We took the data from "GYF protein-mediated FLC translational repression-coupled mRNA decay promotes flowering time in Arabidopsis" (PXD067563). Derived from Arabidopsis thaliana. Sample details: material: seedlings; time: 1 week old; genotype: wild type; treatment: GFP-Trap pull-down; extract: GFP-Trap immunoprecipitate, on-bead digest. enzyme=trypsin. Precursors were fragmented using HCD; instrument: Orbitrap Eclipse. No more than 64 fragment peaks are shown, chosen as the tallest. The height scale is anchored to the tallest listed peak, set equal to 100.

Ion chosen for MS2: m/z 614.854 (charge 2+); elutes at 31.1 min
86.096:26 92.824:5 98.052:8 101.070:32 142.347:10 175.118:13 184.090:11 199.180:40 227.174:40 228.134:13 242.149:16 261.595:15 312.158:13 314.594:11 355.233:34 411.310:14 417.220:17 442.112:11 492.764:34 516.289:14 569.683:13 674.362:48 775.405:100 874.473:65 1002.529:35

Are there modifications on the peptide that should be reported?
No reportable modification.

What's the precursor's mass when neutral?
It is 1227.693 Da, since (m/z − 1.00728) × 2 gives that value.

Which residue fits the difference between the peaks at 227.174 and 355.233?
Difference 128.059, in line with glutamine (Q) (residue mass 128.059).

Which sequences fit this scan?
{"LLQVTGTVQNR": 0.99}

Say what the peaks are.
86.096: immonium L/I
101.070: immonium Q
175.118: y1
199.180: a2
227.174: b2
228.134: int. QV
242.149: int. LQ
355.233: b3
417.220: y3
492.764: y9-H2O 2+
516.289: y4
674.362: y6
775.405: y7
874.473: y8
1002.529: y9

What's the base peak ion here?
You are looking at y7 at m/z 775.405, which corresponds to the last 7 residues (TGTVQNR), charge 1+.

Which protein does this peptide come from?
Translation factor GUF1 homolog, chloroplastic (At5g08650, Q9FNM5), residues 106 to 116.

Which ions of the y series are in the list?
y1, y3, y4, y6, y7, y8 and y9.